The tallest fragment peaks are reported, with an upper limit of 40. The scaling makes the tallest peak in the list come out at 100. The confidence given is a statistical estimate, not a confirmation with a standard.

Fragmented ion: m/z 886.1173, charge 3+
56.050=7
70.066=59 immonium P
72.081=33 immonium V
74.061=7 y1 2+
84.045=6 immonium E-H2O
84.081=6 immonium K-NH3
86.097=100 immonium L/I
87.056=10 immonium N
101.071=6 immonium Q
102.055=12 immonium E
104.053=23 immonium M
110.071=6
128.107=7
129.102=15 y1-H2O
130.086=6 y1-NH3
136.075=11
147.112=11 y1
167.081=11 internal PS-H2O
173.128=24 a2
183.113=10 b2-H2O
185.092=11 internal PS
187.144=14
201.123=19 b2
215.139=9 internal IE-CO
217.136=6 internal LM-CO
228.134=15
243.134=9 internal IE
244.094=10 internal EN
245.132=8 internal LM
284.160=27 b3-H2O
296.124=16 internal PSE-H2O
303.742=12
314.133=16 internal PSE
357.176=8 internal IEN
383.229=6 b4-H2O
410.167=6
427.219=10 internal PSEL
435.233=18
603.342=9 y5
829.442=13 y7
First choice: VTTVDGEVLMIENPSELPESQQIK (prob. 0.60)

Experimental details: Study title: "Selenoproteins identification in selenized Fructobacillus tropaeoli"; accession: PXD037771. In terms of species, the sample is from Fructobacillus tropaeoli. Cell-free extract separated by SEC (Superdex 200) with ICP-MS detection of Se; main peak collected, reduced (DTT), alkylated (iodoacetamide), trypsin digested on filter; nanoLC C18 90 min gradient, Q Exactive HF MS/MS. Proteolytic enzyme: trypsin. Fragmentation: HCD; instrument: Q Exactive HF.